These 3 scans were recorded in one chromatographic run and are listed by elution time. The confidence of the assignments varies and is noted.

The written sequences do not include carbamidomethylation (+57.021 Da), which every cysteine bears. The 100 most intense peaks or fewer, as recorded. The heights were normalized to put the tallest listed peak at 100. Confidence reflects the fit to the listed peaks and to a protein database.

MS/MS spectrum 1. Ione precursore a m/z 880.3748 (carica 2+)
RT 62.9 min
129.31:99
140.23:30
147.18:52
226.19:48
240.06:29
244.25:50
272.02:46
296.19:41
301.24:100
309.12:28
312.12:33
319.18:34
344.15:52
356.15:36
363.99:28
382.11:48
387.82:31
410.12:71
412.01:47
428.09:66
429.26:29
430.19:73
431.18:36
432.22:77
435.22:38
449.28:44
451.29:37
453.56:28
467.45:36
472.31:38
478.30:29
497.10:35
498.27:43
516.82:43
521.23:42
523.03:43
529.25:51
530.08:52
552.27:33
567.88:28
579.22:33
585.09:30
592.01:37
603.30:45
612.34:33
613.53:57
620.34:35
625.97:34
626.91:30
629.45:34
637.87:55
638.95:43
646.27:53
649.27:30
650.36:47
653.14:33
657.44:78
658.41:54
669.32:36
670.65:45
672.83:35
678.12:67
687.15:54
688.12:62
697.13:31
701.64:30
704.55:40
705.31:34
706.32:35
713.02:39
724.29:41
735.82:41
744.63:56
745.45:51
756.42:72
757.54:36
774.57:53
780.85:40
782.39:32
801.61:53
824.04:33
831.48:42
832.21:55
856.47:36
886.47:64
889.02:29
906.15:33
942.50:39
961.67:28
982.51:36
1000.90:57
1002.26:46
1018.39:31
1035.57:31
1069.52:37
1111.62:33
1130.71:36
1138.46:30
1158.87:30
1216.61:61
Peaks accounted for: y1 at 147.18; y2-H2O at 226.19; y2 at 244.25; y3 at 301.24; y4 at 430.19; y5 at 529.25; y6 at 657.44; y13²⁺ at 735.82; y7 at 756.42; y7 isotope at 757.54; precursor-H3PO4²⁺ at 831.48; y11 at 1216.61
Candidates, best first:
1) SSDSS[+79.9663]SEDEVKVEGPK: 30%
2) SSDS[+79.9663]SSEDEVKVEGPK: 20%
3) SS[+79.9663]DSSSEDEVKVEGPK: 20%
4) S[+79.9663]SDSSSEDEVKVEGPK: 20%
The peaks do not settle the modification site.

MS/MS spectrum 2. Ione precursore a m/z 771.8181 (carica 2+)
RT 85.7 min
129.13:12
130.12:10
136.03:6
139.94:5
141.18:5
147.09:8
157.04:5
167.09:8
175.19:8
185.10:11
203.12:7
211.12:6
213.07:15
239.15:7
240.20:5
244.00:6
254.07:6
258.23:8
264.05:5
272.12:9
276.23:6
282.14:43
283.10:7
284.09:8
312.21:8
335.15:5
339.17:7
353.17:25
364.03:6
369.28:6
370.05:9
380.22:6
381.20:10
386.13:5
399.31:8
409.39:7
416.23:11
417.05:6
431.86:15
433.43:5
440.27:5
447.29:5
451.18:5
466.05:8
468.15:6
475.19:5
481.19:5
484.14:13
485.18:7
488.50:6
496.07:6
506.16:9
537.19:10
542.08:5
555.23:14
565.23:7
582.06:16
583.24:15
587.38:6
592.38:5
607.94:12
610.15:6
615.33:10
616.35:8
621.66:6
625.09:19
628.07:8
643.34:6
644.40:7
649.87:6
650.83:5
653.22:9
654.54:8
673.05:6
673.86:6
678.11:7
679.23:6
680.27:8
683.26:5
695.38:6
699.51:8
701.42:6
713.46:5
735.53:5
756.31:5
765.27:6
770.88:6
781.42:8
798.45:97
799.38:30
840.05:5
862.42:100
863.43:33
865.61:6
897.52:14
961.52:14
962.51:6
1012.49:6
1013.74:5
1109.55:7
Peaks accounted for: b2-H2O at 185.10; b2 at 203.12; b3-H3PO4 at 272.12; b4-H3PO4 at 369.28; b3 at 370.05; y3-NH3 at 399.31; y3 at 416.23; y7²⁺ at 431.86; b5-H3PO4 at 484.14; b5 at 582.06; a6 at 653.22; b7-H3PO4 at 680.27; y6 at 765.27; y7 at 862.42; y7 isotope at 863.43; y8 at 961.52; y8 isotope at 962.51
Candidates, best first:
1) SDS[+79.9663]PDVPSM[+15.9949]DQIR: 95%
2) S[+79.9663]DSPDVPSM[+15.9949]DQIR: 5%
The peaks do not settle the modification site.

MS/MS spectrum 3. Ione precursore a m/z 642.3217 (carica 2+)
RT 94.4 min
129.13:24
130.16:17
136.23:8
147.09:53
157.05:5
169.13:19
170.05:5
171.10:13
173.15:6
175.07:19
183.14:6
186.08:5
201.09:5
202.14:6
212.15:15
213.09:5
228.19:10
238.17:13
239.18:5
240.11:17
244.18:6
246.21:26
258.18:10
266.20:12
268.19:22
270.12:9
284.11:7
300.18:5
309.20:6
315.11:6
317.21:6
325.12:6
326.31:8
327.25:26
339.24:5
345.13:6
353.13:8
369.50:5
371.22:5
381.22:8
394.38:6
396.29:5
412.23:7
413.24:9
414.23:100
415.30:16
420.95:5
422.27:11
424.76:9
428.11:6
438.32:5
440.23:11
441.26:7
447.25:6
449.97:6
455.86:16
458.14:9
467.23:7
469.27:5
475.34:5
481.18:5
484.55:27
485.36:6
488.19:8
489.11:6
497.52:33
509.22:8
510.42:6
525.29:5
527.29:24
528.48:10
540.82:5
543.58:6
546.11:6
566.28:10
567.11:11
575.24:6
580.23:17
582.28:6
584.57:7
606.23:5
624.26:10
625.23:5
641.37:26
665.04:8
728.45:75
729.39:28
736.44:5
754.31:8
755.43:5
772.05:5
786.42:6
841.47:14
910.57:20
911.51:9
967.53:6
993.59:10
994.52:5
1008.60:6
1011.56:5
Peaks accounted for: y1-H2O at 129.13; y1 or a2 at 147.09; b2-H2O at 157.05; b2 at 175.07; y2-H2O at 228.19; y2 at 246.21; b3-H2O at 258.18; y3-NH3 at 300.18; y3 at 317.21; b4-H3PO4 at 345.13; y4-H2O at 396.29; y4 at 414.23; y4 isotope at 415.30; y9-H3PO4²⁺ at 455.86; b5-H3PO4 at 458.14; y5 at 527.29; y5 isotope at 528.48; y7 at 728.45; y7 isotope at 729.39; y8 at 841.47; y9-H3PO4 at 910.57; y9-H3PO4 isotope at 911.51; b9 at 967.53; y10-H3PO4 at 1011.56
Candidates, best first:
1) SSTS[+79.9663]LSNLPAVK: 98%

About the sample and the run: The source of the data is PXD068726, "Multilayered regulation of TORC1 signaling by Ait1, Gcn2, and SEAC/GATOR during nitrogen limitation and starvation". Sample: Saccharomyces cerevisiae. Proteolytic enzyme: trypsin. The mass spectrometer used for acquisition was Orbitrap Fusion Lumos. Fragment tolerance: 0.5 m/z.